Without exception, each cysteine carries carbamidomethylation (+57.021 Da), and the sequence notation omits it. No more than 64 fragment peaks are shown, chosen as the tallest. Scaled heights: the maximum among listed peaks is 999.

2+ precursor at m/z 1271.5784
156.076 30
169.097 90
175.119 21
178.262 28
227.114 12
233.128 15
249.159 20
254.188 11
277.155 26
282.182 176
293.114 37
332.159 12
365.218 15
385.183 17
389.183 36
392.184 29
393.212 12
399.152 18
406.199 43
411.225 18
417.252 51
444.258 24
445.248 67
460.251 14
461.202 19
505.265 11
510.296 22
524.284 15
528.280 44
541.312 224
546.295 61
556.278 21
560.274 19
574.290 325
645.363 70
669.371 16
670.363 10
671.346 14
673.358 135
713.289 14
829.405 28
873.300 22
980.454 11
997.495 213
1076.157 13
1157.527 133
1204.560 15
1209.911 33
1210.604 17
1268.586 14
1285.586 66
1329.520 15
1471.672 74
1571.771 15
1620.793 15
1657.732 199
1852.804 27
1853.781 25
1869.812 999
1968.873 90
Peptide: PALYEVPDGEWQCPACQPPTAR (very strong, 99%)
Modifications: only the fixed ones; Formula: C111H164N30O35S2; Mass error: +0.2 ppm; Intensity explained: 86%; Bonds covered: 15 of 21; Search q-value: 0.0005; Protein match: Tyrosine-protein kinase BAZ1B (Baz1b, Q9Z277)
Interpreted peaks:
  169.097 b2
  175.119 y1
  249.159 int(LY-CO)
  254.188 a3
  277.155 int(LY)
  282.182 b3
  293.114 int(YE)
  392.184 int(YEV)
  399.152 int(PDGE)
  406.199 int(LYE)
  417.252 a4
  444.258 y4
  445.248 b4
  505.265 int(LYEV)
  524.284 y5-NH3
  541.312 y5
  546.295 a5
  556.278 b5-H2O
  574.290 b5
  645.363 a6
  669.371 y6
  673.358 b6
  713.289 int(PDGEWQ)
  829.405 y7
  997.495 y9
  1157.527 y10
  1285.586 y11
  1471.672 y12
  1657.732 y14
  1869.812 y16
  1968.873 y17

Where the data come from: The sample material stems from Mus musculus. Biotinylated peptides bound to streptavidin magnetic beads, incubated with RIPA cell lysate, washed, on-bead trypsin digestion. Conditions of this sample: strain: EGFP-SSC cell line; material: spermatogonial stem cell lysate; treatment: H3S10ph peptide bait; time: 48 h differentiation co-culture; extract: biotin-streptavidin peptide pull-down, on-bead digest. Proteolysis: trypsin. The measurements were made on Orbitrap Fusion Lumos. Multiply charged fragments may be listed at their singly charged m/z, since the data were charge-deconvoluted.